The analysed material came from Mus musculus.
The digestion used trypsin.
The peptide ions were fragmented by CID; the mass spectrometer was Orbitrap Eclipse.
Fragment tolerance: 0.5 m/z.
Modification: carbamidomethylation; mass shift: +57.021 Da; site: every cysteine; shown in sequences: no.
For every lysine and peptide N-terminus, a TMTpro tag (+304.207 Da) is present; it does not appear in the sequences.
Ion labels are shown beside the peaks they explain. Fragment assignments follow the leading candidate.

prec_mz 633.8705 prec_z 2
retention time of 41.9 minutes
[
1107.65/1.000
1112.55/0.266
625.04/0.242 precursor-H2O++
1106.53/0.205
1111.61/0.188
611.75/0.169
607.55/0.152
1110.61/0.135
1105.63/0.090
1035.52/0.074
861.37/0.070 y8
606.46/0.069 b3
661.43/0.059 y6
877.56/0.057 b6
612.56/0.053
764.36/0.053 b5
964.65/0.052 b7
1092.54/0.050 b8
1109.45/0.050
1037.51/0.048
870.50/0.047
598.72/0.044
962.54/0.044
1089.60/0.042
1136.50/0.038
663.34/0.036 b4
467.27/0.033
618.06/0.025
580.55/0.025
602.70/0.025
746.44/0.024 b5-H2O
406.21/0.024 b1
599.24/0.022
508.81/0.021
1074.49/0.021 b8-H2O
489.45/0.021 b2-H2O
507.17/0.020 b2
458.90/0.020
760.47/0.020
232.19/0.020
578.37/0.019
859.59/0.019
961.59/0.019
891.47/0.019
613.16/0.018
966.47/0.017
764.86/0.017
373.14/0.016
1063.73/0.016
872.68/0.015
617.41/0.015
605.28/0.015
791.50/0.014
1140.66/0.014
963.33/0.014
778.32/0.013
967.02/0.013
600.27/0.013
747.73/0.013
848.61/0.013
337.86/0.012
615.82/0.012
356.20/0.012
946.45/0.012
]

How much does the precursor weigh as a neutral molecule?
Using (m/z − 1.00728) × 2, the mass is 1265.726 Da.

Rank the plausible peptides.
TTVGTLSQR
Est. probability: 0.99

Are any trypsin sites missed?
None.